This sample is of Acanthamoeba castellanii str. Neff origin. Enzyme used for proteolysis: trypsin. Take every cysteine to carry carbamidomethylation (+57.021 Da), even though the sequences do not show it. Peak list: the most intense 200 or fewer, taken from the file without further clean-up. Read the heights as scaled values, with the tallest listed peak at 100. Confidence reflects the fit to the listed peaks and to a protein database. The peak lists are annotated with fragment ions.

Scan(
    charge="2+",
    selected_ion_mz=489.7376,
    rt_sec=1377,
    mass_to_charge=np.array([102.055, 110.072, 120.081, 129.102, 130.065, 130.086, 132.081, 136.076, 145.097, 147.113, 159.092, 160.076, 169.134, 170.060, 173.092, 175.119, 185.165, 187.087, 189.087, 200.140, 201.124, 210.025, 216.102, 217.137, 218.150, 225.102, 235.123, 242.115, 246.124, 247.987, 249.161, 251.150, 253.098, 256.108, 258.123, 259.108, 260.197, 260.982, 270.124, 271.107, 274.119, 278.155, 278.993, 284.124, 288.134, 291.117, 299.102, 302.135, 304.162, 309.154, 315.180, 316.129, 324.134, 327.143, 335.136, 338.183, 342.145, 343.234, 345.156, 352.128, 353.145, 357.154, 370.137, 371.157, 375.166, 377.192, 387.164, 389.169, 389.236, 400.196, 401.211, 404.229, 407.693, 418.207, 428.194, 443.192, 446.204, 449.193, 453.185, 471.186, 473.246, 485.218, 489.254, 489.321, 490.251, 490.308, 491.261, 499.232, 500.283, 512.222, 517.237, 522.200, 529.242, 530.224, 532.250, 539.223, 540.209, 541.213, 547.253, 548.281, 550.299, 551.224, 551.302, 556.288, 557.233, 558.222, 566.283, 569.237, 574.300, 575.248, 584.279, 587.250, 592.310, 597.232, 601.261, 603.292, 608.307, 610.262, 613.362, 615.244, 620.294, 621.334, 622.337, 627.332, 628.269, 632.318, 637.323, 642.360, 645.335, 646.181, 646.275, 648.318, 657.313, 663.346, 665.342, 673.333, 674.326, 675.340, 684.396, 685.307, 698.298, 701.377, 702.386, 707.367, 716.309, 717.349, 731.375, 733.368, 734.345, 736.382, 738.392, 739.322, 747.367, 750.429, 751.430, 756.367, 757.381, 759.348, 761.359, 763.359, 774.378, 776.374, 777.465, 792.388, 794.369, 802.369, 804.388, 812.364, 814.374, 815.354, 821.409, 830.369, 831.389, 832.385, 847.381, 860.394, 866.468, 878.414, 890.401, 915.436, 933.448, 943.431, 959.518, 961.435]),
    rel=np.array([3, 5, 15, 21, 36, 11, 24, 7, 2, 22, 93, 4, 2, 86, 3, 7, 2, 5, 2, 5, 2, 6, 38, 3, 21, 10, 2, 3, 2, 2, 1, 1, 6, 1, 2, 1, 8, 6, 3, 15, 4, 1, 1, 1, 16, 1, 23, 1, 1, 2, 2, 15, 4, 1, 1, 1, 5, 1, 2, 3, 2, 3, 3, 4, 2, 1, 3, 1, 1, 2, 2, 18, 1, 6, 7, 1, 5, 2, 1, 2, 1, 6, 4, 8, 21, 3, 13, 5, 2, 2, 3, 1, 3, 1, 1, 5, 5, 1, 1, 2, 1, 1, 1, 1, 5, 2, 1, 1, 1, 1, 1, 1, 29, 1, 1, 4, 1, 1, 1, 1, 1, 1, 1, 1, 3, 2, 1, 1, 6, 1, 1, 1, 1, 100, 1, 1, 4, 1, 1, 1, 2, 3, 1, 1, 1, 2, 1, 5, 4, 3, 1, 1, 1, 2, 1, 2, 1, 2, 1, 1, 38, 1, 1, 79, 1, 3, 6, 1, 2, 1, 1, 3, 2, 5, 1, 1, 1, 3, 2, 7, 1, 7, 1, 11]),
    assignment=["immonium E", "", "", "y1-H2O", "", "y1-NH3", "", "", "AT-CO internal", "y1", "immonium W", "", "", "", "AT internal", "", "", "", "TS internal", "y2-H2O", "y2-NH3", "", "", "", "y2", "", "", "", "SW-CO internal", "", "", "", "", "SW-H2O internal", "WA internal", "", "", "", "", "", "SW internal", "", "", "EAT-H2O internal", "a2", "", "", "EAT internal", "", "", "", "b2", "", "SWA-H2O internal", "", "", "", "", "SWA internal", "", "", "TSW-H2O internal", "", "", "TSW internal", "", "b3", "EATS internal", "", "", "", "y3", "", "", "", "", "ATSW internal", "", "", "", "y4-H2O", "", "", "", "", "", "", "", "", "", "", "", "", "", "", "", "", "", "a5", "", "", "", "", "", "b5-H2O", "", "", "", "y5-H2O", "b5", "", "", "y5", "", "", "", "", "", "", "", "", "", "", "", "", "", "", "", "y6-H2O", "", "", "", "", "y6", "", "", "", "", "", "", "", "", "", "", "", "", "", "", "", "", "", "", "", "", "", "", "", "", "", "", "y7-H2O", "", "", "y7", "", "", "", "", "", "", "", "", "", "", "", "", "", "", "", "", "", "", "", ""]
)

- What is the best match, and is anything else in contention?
  WEATSWAK [0.99]